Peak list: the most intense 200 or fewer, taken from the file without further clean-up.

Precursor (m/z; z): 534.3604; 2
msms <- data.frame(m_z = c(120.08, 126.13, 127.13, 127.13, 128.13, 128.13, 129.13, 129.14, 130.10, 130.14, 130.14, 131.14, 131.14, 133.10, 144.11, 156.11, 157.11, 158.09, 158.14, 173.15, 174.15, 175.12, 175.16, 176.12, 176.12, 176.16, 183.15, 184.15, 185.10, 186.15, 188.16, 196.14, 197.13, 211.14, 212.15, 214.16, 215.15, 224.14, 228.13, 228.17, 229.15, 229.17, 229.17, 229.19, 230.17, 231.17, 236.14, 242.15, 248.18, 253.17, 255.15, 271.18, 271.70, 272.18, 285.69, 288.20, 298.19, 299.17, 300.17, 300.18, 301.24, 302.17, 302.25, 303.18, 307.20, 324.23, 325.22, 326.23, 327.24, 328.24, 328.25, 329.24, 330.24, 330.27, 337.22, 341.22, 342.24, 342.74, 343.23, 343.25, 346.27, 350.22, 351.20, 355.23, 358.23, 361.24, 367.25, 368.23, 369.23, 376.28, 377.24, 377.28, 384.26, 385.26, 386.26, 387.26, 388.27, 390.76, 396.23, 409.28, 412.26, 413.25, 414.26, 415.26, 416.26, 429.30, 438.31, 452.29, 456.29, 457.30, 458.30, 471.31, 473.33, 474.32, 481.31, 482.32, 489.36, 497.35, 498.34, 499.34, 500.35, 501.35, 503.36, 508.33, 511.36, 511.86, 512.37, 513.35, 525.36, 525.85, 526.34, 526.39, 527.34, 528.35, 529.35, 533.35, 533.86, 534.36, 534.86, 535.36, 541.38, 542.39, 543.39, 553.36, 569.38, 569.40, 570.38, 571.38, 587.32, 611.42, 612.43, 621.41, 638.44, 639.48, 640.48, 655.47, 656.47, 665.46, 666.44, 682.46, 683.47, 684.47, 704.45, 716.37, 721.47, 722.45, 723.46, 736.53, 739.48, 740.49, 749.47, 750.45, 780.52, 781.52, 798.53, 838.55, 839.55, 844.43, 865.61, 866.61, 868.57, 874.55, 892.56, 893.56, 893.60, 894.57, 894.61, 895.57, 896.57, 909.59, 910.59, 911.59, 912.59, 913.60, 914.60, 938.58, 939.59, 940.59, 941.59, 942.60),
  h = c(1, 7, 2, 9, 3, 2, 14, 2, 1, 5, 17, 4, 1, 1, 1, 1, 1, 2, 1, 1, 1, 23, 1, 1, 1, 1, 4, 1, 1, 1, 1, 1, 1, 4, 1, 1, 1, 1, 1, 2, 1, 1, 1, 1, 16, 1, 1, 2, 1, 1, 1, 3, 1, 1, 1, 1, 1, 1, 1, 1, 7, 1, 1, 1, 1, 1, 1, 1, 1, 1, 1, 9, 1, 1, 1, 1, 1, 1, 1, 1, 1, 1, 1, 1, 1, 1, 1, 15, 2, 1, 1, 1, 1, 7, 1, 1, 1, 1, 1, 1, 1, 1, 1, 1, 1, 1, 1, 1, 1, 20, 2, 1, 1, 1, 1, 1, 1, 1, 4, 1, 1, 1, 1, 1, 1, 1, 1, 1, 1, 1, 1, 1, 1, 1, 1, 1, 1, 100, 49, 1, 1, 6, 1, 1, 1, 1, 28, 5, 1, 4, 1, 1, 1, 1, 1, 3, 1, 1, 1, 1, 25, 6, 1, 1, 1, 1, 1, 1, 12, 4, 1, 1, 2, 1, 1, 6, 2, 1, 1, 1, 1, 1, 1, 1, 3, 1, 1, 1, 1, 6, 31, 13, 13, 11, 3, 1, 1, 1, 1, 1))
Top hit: (+229.16)-VQIIPLR
Certainty: firm
Modified residues: a TMT 6/10/11-plex tag on the N-terminus
Chemical formula: C47[13C]4H91N12[15N]O11
Cleavages seen: 6 of 6
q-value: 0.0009
Protein match: Guanine nucleotide-binding protein subunit beta-2 (Gbeta76C, P29829)
Protein positions: 94-100
Protein's organism: Drosophila melanogaster
Ion assignments: 534.36 -> prec++; 534.86 -> prec++ isotope; 570.38 -> b3; 683.47 -> b4; 175.12 -> y1; 457.30 -> b2; 130.14 -> tag reporter; 230.17 -> tag ion; 368.23 -> y3-NH3; 129.13 -> tag reporter; 739.48 -> y6; 329.24 -> b1; 127.13 -> tag reporter; 301.24 -> a1; 385.26 -> y3; 126.13 -> tag reporter; 684.47 -> b4 isotope; 542.39 -> a3; 571.38 -> b3 isotope; 130.14 -> tag reporter; 740.49 -> y6 isotope; 183.15 -> internal-IP-CO; 498.34 -> y4; 611.42 -> y5; 211.14 -> internal-IP; 131.14 -> tag reporter; 893.60 -> b6; 128.13 -> tag reporter; 655.47 -> a4; 271.18 -> y2-NH3; 458.30 -> b2 isotope; 129.14 -> tag reporter; 158.09 -> y1-NH3; 127.13 -> tag reporter; 369.23 -> y3-NH3 isotope; 780.52 -> b5; 128.13 -> tag reporter; 242.15 -> internal-QI; 481.31 -> y4-NH3; 722.45 -> y6-NH3; 865.61 -> a6; 894.61 -> b6 isotope; 429.30 -> a2; 543.39 -> a3 isotope; 386.26 -> y3 isotope; 612.43 -> y5 isotope; 525.36 -> prec-H2O++; 176.12 -> y1 isotope; 525.85 -> prec-NH3++; 214.16 -> internal-QI-CO; 231.17 -> tag ion isotope; 330.24 -> b1 isotope; 535.36 -> prec++ 2nd isotope; 499.34 -> y4 isotope; 355.23 -> internal-QII; 781.52 -> b5 isotope; 656.47 -> a4 isotope; 288.20 -> y2; 302.25 -> a1 isotope; 723.46 -> y6-NH3 isotope; 157.11 -> y1-H2O; 866.61 -> a6 isotope; 367.25 -> y3-H2O; 131.14 -> tag reporter; 184.15 -> internal-IP-CO isotope; 212.15 -> internal-IP isotope; 500.35 -> y4 2nd isotope; 482.32 -> y4-NH3 isotope; 666.44 -> b4-NH3; 324.23 -> internal-IIP; 272.18 -> y2-NH3 isotope; 553.36 -> b3-NH3; 665.46 -> b4-H2O; 387.26 -> y3 2nd isotope; 452.29 -> internal-QIIP

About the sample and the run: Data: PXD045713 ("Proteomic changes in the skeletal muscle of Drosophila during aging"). This one is from Drosophila melanogaster. Recorded for this sample: run type: fraction series; strain: w1118; material: thorax (skeletal muscle), male; mixed conditions: age 1 week and 8 weeks; fraction: 9. Digestion enzyme: trypsin. Note that the data were acquired on Orbitrap Fusion with HCD fragmentation.